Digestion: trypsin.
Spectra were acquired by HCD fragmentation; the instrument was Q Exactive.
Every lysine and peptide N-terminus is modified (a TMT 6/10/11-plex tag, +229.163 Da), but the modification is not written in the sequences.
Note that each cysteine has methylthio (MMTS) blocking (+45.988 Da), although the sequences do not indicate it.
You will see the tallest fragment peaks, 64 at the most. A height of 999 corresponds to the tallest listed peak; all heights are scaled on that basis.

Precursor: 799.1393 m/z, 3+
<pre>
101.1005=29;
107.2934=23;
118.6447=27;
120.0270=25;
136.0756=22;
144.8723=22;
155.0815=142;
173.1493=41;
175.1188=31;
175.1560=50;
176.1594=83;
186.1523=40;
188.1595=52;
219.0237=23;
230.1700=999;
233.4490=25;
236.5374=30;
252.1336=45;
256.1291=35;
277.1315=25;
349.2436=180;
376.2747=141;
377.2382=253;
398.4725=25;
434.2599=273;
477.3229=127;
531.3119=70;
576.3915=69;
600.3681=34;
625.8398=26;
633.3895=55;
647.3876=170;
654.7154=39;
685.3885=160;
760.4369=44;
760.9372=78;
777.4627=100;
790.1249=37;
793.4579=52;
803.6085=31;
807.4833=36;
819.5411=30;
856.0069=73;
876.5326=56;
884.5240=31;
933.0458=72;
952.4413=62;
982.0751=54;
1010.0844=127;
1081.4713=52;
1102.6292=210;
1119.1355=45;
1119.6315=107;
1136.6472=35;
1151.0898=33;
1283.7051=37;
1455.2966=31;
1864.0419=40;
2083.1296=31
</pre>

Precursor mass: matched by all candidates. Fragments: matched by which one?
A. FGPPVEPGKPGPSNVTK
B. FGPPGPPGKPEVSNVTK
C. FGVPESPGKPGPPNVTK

B fits best. b and y ions that find a matching peak: 10 for A, 17 for B and 7 for C.

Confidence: 99%
Fragment assignments: 155.0815 [internal-GP], 230.1700 [tag ion], 252.1336 [internal-GPP], 349.2436 [a1], 376.2747 [y1], 377.2382 [b1], 434.2599 [b2], 477.3229 [y2], 531.3119 [b3], 576.3915 [y3], 647.3876 [b9++], 654.7154 [y15+++], 685.3885 [b5], 760.4369 [b11++], 760.9372 [b11++ isotope], 777.4627 [y5], 793.4579 [precursor-NH3+++], 807.4833 [y11++], 856.0069 [y12++], 876.5326 [y6], 884.5240 [y13++], 933.0458 [y14++], 1010.0844 [y16++], 1102.6292 [y8]